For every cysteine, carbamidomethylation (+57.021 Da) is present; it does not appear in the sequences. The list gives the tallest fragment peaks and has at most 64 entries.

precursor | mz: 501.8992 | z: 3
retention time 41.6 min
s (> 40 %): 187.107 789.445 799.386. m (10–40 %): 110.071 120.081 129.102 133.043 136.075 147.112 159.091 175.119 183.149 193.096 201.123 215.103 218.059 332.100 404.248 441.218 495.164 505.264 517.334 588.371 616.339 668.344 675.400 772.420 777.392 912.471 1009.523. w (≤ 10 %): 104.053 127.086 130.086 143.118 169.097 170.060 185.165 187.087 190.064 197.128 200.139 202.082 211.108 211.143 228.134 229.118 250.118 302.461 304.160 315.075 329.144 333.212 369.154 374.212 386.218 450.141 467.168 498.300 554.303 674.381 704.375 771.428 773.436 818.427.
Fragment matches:
y1 +R: 175.119
y2 +E: 304.160
y3 +H: 441.218
y4 +L: 554.303
y5 +N: 668.344
y6 +M: 799.386
y7 +I: 912.471
y8 +P: 1009.523
y8++: 505.264
b2 +CG: 218.059
b3 +N: 332.100
b4 +Y: 495.164
b3-NH3: 315.075
a1: 133.043
a2: 190.064
a4: 467.168
immonium M: 104.053
immonium H: 110.071
immonium Y: 136.075
Potential peptides:
- CGNYPIMNLHER: 0.99
PTMs: only the fixed ones | Molecular formula: C63H98N20O19S2 | Calculated mass: 1502.6759 Da | Precursor error: -0.1 ppm | Intensity explained: 33% | Protein's organism: Nasonia vitripennis | Order not fixed by the main ion series: C1-G2
Looks chimeric with: DVNSAIASVK/2 at m/z 502.27, with y1 147.112, b2 215.103, b3 329.144, y3 333.212, y4 404.248, y5 517.334, y6 588.371, y7 675.400, y8 789.445

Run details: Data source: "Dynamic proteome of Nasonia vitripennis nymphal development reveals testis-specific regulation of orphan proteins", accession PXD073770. The analysed material came from Nasonia vitripennis. Proteins were cut into peptides with trypsin. Instrument = Q Exactive HF.